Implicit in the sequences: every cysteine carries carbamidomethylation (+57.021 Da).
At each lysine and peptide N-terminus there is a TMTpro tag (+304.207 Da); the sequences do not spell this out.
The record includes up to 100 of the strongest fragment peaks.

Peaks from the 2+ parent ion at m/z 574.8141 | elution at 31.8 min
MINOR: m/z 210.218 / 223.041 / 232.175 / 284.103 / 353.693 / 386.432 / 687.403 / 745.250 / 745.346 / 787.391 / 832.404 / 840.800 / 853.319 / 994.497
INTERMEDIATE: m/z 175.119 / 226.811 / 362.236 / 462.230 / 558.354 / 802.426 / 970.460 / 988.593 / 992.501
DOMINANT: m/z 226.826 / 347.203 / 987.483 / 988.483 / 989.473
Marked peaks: 175.119 -> y1, 347.203 -> y3, 362.236 -> b1, 462.230 -> y4, 558.354 -> b3, 687.403 -> b4, 787.391 -> y7, 802.426 -> b5
Peptide: GPVEN(deam)TAR
Reliability: very high
Mods: deamidation on N5
Formula: C42[13C]7H82N12[15N]2O17
Calculated mass: 1147.6158 Da

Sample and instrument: The sample was digested using trypsin. The instrument used was Orbitrap Fusion Lumos.